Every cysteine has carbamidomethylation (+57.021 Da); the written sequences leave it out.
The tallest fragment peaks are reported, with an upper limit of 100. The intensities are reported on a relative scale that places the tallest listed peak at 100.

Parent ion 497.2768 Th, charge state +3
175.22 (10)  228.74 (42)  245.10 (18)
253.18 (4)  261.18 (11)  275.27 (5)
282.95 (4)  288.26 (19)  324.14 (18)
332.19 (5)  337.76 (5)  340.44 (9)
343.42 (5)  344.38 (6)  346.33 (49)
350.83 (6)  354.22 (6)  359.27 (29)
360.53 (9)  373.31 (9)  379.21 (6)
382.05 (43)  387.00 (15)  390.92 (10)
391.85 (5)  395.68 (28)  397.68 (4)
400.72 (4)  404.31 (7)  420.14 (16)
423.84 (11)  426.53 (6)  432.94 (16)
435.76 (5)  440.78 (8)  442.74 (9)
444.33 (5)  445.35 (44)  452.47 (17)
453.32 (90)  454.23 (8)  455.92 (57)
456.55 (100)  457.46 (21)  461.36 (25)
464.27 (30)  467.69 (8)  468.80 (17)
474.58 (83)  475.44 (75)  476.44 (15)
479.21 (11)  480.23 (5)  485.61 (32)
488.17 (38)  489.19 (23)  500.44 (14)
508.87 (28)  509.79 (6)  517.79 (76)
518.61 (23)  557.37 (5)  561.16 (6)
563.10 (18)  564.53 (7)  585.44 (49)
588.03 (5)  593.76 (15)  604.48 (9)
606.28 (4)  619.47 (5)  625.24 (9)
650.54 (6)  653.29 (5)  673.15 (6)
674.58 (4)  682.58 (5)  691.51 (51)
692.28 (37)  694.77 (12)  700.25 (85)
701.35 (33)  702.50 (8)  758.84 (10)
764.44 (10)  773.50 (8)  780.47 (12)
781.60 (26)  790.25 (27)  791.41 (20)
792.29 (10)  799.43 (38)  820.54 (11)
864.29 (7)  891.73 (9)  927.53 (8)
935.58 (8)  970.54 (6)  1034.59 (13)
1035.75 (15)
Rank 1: AGIHAIQVDEPAIR [99%]
PTMs: none | Molecular formula: C65H108N20O20 | Error: +2.5 ppm | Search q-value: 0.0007 | Protein: 5-methyltetrahydropteroyltriglutamate--homocysteine S-methyltransferase (M408DRAFT_67761, A0A0C3AYI7) | Location: 601-614 | Observed mass: 1488.809 Da | Residues whose order the peaks leave open: A1-I3, A5-I6
Assignments: y1 = 175.22 | y4^2 = 228.74 | y2 = 288.26 | b7^2 = 346.33 | y6^2 = 350.83 | y3 = 359.27 | b4 = 379.21 | b8^2 = 395.68 | b9^2 = 453.32 | y4 = 456.55 | y4 isotope = 457.46 | y8^2 = 464.27 | b10-H2O^2 = 508.87 | b10^2 = 517.79 | y5 = 585.44 | y11^2 = 625.24 | b7 = 691.51 | y6 = 700.25 | y6 isotope = 701.35 | y7 = 799.43 | y8 = 927.53 | b10 = 1034.59

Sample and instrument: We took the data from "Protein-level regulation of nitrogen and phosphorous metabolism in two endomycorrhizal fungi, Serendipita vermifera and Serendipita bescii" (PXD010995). Organism(s): Serendipita vermifera MAFF 305830. The sample: method: 2D LC-MS/MS, LTQ Orbitrap. The protease here was trypsin. Low-resolution MS/MS; allow 0.5 m/z on fragment masses.